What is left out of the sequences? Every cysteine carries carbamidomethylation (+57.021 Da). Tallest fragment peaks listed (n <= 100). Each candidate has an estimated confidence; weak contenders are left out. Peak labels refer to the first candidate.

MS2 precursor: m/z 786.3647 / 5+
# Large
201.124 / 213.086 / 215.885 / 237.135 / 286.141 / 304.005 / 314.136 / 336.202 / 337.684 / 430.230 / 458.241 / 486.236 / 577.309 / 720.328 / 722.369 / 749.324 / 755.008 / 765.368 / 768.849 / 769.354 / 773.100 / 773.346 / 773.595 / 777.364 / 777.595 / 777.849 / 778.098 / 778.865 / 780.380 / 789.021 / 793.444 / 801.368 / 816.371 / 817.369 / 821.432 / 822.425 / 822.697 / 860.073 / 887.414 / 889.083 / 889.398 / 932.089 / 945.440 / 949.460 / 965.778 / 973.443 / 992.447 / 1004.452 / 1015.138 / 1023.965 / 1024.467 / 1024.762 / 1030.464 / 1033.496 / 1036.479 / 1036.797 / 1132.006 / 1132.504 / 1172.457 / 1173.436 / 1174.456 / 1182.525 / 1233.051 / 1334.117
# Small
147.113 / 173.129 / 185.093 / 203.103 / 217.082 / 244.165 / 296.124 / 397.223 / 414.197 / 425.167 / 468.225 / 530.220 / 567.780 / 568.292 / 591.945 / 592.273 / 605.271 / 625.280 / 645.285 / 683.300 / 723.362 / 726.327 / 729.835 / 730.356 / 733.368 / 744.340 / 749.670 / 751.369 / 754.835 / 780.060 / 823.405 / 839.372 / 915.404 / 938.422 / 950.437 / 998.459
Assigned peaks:
m/z 605.271: y5
m/z 749.324: y7
m/z 729.835: y13²⁺
m/z 887.414: y16²⁺
m/z 591.945: y16³⁺
m/z 973.443: y18²⁺
m/z 1023.965: y19²⁺
m/z 1132.006: y21²⁺
m/z 755.008: y21³⁺
m/z 1182.525: y22²⁺
m/z 1233.051: y23²⁺
m/z 860.073: y24³⁺
m/z 889.083: y25³⁺
m/z 932.089: y26³⁺
m/z 965.778: y27³⁺
m/z 1036.479: y29³⁺
m/z 237.135: b2
m/z 336.202: b3
m/z 577.309: b6
m/z 337.684: b7²⁺
m/z 821.432: b8
m/z 1033.496: b10
m/z 567.780: b11²⁺
m/z 723.362: b14-H2O²⁺
m/z 296.124: int(PDT-H2O)
m/z 314.136: int(PDT)
m/z 486.236: int(PSGPF)
m/z 1024.467: y19²⁺ 13C
m/z 1132.504: y21²⁺ 13C
Peptide call: VHVPSGPFPDTESLTTSETGN(+0.98)SDISRHESLGSPM(+15.99)GER
Probability correct: 75%
Other contenders: VHVPSGPFPDTESLTTSETGN(+0.98)SDISRHESLGSP(+15.99)MGER, probability 25%
The doubt is over which residue is modified.
Neutral mass: 3926.787 Da

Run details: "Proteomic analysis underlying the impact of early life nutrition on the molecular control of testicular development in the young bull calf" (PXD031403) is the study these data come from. Sample organism: Bos taurus. Conditions of this sample: material: testes parenchyma. Protease: trypsin. Acquired on Q Exactive with HCD.